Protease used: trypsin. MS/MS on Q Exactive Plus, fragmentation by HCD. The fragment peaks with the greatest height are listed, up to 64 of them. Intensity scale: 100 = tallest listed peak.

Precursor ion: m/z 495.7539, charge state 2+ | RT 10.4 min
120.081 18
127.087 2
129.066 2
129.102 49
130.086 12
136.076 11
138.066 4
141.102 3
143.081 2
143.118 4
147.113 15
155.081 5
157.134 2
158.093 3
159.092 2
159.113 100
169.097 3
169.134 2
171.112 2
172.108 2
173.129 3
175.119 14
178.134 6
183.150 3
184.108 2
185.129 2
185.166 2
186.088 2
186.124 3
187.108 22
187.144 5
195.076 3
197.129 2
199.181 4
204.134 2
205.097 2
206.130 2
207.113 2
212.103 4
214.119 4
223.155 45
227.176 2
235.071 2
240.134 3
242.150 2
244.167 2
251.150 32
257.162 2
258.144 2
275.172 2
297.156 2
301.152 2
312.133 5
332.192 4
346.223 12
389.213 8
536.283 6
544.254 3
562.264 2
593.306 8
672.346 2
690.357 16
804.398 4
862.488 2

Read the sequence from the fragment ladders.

The neutral mass calculated from the precursor m/z 495.7539 and charge 2+ is 989.493 Da.

Reading from the C-terminal end, the y series starts at water plus a proton (19.018):
y1 147.113: +128.095 = K
y2 275.172: +128.059 = Q
y3 332.192: +57.020 = G
y4 389.213: +57.021 = G
y5 536.283: +147.070 = F
y6 593.306: +57.023 = G
y7 690.357: +97.051 = P
y8 804.398: +114.041 = N
The whole peptide (MH+) lies 186.10 above the last y ion, matching a gap, perhaps S + V

Start at 1.007 (a proton) and follow the b series from the N-terminus:
b2 187.108: +186.101 = a gap, perhaps S + V
b3 301.152: +114.044 = N

Together the steps give <gap 186.101>NPGFGGQK, with each open stretch written as its mass.

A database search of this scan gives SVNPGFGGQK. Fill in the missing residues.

The gap of 186.101 is SV, calculated 186.100.
The whole peptide comes to 989.493 Da, against 989.493 measured.

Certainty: 99%
Labelled peaks: {"147.113": "y1", "275.172": "y2", "332.192": "y3", "389.213": "y4", "536.283": "y5", "593.306": "y6", "297.156": "y6^2+", "690.357": "y7", "804.398": "y8", "187.108": "b2", "301.152": "b3", "129.102": "y1-H2O", "130.086": "y1-NH3", "257.162": "y2-H2O", "258.144": "y2-NH3", "169.097": "b2-H2O", "159.113": "a2", "127.087": "internal-PG-CO", "155.081": "internal-PG", "158.093": "internal-GQ-CO", "184.108": "internal-NP-CO", "186.088": "internal-GQ", "186.124": "internal-VN-CO", "205.097": "internal-GF", "212.103": "internal-NP", "214.119": "internal-VN", "544.254": "internal-PGFGGQ", "120.081": "imm. F"}